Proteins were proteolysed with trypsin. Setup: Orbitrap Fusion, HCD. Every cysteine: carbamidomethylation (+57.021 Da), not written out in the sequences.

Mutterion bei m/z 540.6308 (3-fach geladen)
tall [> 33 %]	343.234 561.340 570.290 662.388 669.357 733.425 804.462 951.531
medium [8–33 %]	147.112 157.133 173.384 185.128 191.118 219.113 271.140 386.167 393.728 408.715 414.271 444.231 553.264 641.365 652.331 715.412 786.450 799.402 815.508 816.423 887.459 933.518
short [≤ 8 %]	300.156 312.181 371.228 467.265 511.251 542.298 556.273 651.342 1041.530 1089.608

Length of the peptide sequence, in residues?
The peptide has 16 residues.

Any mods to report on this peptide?
No modification to report.

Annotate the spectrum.
y1 +K 147.11
y3 +PV 343.23
y4 +A 414.27
y5 +F 561.34
y6 +T 662.39
y7 +A 733.43
y8 +A 804.46
y9 +F 951.53
b2 +IA 185.13
b3 +D 300.16
b6 +VNG 570.29
b7 +V 669.36
b8 +F 816.42
b9 +A 887.46
y7-H2O 715.41
y8-H2O 786.45
y8-H2O^2 393.73
y9-H2O 933.52
y9-H2O^2 467.27
y11-H2O 1089.61
b6-NH3 553.26
b7-H2O 651.34
b7-NH3 652.33
b8-NH3 799.40
b11-H2O 1041.53
a2 157.13
a6 542.30
a7 641.37
internal-FA-CO 191.12
internal-FA 219.11
internal-VNG 271.14
internal-DVNG 386.17

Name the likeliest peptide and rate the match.
IADVNGVFAATFAPVK
Certainty: near certain, 99%

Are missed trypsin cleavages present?
The peptide contains none.

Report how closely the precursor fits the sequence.
Theoretical m/z = 540.6312, thus error = -0.8 ppm.

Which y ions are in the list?
y1, y3, y4, y5, y6, y7, y8 and y9.